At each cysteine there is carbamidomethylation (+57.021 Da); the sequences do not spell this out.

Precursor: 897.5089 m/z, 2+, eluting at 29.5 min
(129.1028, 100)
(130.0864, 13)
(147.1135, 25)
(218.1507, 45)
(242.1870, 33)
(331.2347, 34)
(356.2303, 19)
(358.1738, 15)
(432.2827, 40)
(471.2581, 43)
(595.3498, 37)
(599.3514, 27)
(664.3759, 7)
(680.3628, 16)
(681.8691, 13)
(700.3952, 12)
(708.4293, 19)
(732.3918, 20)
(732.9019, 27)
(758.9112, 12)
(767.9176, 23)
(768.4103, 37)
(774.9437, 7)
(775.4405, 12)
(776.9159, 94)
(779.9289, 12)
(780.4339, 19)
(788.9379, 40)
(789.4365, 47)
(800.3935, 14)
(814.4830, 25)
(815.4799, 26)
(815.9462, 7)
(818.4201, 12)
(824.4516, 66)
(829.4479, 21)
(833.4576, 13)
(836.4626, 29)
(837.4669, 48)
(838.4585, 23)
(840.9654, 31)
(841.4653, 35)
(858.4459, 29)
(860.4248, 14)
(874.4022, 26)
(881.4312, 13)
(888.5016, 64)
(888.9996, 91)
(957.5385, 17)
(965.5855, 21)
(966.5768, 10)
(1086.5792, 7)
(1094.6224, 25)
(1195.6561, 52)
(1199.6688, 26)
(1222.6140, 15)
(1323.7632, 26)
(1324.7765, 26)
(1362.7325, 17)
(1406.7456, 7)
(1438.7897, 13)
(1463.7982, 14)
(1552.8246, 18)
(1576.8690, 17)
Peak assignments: 129.1028: y1-18; 776.9159: y13(2+); 888.9996: precursor-17(2+); 824.4516: b14(2+); 888.5016: precursor-18(2+); 1195.6561: y10; 837.4669: y7; 789.4365: b13(2+) 13C; 218.1507: y2; 471.2581: b4; 788.9379: b13(2+); 432.2827: y4; 768.4103: y13-17(2+); 595.3498: y5; 841.4653: y14(2+) 13C; 331.2347: y3; 242.1870: b2; 840.9654: y14(2+); 599.3514: b5; 1199.6688: b10; 1324.7765: y11 13C; 1323.7632: y11; 147.1135: y1; 1094.6224: y9; 767.9176: y13-18(2+); 965.5855: y8; 829.4479: b7; 732.3918: b12(2+); 780.4339: b13-17(2+); 708.4293: y6; 356.2303: b3; 1552.8246: y13; 957.5385: b8; 1362.7325: b11; 1576.8690: b13; 358.1738: int. KND; 1463.7982: b12; 1438.7897: y12; 681.8691: b11(2+); 130.0864: y1-17; 779.9289: b13-18(2+); 700.3952: b6; 1086.5792: b9; 815.9462: b14-17(2+)
Rank 1: IKNDKTEKEIYTLAK (secure, 99%)
Modifications: none
Chemical formula: C80H136N20O26
Error: +5.4 ppm
Explained intensity: 81%
Protein match: tRNA:m(4)X modification enzyme TRM13 homolog (TRMT13, Q9NUP7)
Residues: 299-313
Protein's organism: Homo sapiens
Neutral mass: 1793.003 Da

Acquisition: The sample derives from Homo sapiens. The protease here was trypsin. The peptide ions were fragmented by HCD.